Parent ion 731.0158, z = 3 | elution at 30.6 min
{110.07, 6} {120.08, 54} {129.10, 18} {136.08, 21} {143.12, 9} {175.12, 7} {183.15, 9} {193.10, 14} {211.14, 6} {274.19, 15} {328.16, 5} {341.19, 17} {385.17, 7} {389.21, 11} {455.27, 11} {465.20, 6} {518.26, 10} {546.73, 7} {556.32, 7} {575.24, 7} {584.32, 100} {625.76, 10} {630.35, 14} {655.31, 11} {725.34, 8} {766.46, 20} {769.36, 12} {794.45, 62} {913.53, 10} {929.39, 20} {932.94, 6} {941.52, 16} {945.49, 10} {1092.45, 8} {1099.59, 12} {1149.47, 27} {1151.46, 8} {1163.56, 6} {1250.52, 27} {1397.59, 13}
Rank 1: RGVAAEPLFTGYC[+57.0215]NHEDRV
Confidence: 99%
Formula: C94H143N29O30S
Share of listed intensity explained: 85%
Bonds covered: 13 of 18
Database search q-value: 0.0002
Protein: Beta-hexosaminidase (HEXB, F6VE62)
Protein positions: 520-538
Stretches of unproven order: R1-A5, R18-V19
Marked peaks:
- 274.19: y2 +RV
- 389.21: y3 +D
- 518.26: y4 +E
- 655.31: y5 +H
- 328.16: y5++
- 769.36: y6 +N
- 929.39: y7 +C[+57.0215]
- 465.20: y7++
- 1092.45: y8 +Y
- 546.73: y8++
- 1149.47: y9 +G
- 575.24: y9++
- 1250.52: y10 +T
- 625.76: y10++
- 1397.59: y11 +F
- 455.27: b5
- 584.32: b6 +E
- 341.19: b7++ +P
- 794.45: b8 +L
- 941.52: b9 +F
- 1099.59: b11 +TG
- 556.32: a6
- 766.46: a8
- 913.53: a9
- 725.34: prec-NH3+++
- 183.15: internal-PL-CO
- 211.14: internal-PL
- 110.07: Imm-H
- 120.08: Imm-F
- 136.08: Imm-Y

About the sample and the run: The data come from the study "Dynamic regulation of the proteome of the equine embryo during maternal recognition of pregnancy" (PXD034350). Sample source (organism): Equus caballus. Conditions of this sample: material: embryo (conceptus). Digestion was done with trypsin. The instrument was Q Exactive HF, and the fragmentation method was HCD.